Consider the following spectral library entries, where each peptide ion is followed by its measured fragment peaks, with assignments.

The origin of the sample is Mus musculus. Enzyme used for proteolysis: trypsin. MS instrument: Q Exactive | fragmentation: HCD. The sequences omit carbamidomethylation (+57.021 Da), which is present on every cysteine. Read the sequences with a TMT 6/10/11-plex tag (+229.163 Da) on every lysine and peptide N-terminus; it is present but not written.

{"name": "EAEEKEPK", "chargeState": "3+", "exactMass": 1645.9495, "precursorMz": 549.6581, "mz_array": [102.056, 116.071, 142.087, 144.102, 146.081, 158.118, 160.097, 170.118, 172.133, 175.119, 176.160, 184.134, 186.077, 188.128, 200.128, 202.144, 230.139, 230.171, 244.155, 262.165, 274.165, 331.221, 333.203, 347.218, 358.228, 359.213, 375.249, 376.276, 430.251, 473.330, 480.319, 551.312, 559.294, 587.822, 644.880, 688.336, 744.919, 745.420, 1017.511, 1332.707], "intensity_array": [8, 6, 7, 12, 6, 100, 6, 9, 5, 10, 5, 8, 11, 59, 8, 11, 7, 45, 7, 5, 5, 7, 6, 7, 5, 13, 24, 6, 5, 37, 6, 11, 7, 9, 6, 6, 10, 25, 7, 6], "ion": ["imm(E)", "", "", "", "", "", "", "", "", "", "", "", "", "", "", "", "", "cleaved tag", "", "", "", "a1", "", "", "", "b1", "", "y1", "b2", "y2", "y4^2+", "", "b3", "b6^2+", "y7^2+", "b4", "", "", "", ""]}
Match probability: 99%

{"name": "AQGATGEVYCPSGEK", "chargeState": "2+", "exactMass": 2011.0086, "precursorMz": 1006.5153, "mz_array": [100.098, 136.076, 175.119, 175.156, 176.160, 186.153, 188.160, 230.171, 238.996, 273.213, 301.208, 376.276, 401.272, 429.266, 486.288, 505.318, 529.330, 557.325, 557.792, 562.340, 649.372, 658.374, 715.390, 746.425, 816.440, 844.438, 889.436, 906.454, 926.837, 943.505, 998.502, 1069.520, 1070.525, 1106.570, 1107.573, 1169.594, 1239.608, 1267.607, 1354.653, 1854.879], "intensity_array": [3, 3, 4, 3, 10, 4, 12, 100, 3, 16, 31, 39, 11, 26, 17, 4, 9, 24, 4, 14, 4, 9, 5, 44, 5, 31, 3, 13, 3, 16, 4, 8, 9, 5, 8, 3, 3, 3, 3, 4], "ion": ["", "imm(Y)", "", "", "", "", "", "cleaved tag", "", "a1", "b1", "y1", "a2", "b2", "b3", "y2", "a4", "b4", "", "y3", "y4", "b5", "b6", "y5", "a7", "b7", "y6-NH3", "y6", "", "b8", "", "y7", "y7 M+1", "b9", "", "", "", "", "y10", ""]}
Match probability: 99%

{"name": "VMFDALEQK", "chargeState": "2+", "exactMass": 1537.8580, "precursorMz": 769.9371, "mz_array": [110.072, 120.081, 136.076, 156.077, 173.150, 176.160, 186.153, 188.160, 230.170, 251.150, 269.161, 270.109, 301.244, 329.239, 359.213, 376.276, 430.250, 460.280, 475.344, 487.307, 489.360, 504.335, 565.318, 593.314, 607.348, 633.377, 722.375, 746.463, 793.412, 817.499, 862.416, 906.497, 932.526, 961.484, 1035.538, 1079.595, 1108.554, 1210.635, 1381.745, 1383.746], "intensity_array": [34, 16, 13, 44, 3, 5, 5, 7, 100, 4, 5, 9, 19, 27, 7, 23, 11, 14, 6, 4, 5, 13, 5, 19, 4, 9, 24, 5, 9, 14, 23, 6, 4, 8, 6, 4, 4, 5, 6, 6], "ion": ["", "imm(F)", "", "", "", "", "", "", "cleaved tag", "", "", "", "a1", "b1", "", "y1", "", "b2", "", "y2-NH3", "", "y2", "", "", "b3", "y3", "b4", "y4", "b5", "y5", "", "b6", "y6", "", "b7", "y7", "", "y8", "", ""]}
Match probability: 99%

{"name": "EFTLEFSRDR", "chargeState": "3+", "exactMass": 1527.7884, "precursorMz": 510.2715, "mz_array": [102.056, 112.087, 115.087, 116.071, 120.081, 158.093, 175.119, 187.144, 205.095, 227.114, 230.170, 231.113, 249.124, 255.109, 273.120, 288.203, 290.146, 323.235, 331.218, 340.678, 359.213, 473.246, 478.286, 506.238, 506.282, 516.253, 529.816, 563.303, 579.334, 585.800, 589.319, 607.330, 620.320, 663.322, 677.844, 686.850, 720.415, 749.359, 792.364, 849.458], "intensity_array": [20, 18, 6, 9, 76, 14, 100, 7, 6, 6, 36, 9, 8, 7, 9, 6, 11, 16, 10, 30, 36, 6, 9, 8, 45, 22, 8, 16, 12, 10, 25, 62, 10, 21, 10, 11, 17, 6, 10, 15], "ion": ["imm(E)", "imm(R-NH3)", "", "", "imm(F)", "y1-NH3", "y1", "", "", "", "cleaved tag", "int. FT-H2O", "int. FT", "", "y2-NH3", "", "y2", "", "a1", "y5^2+", "b1", "", "a2", "int. FSRD", "b2", "y4-NH3", "", "", "a3", "y9^2+", "b3-H2O", "b3", "", "y5-NH3", "b9^2+", "", "b4", "", "y6-NH3", "b5"]}
Match probability: 99%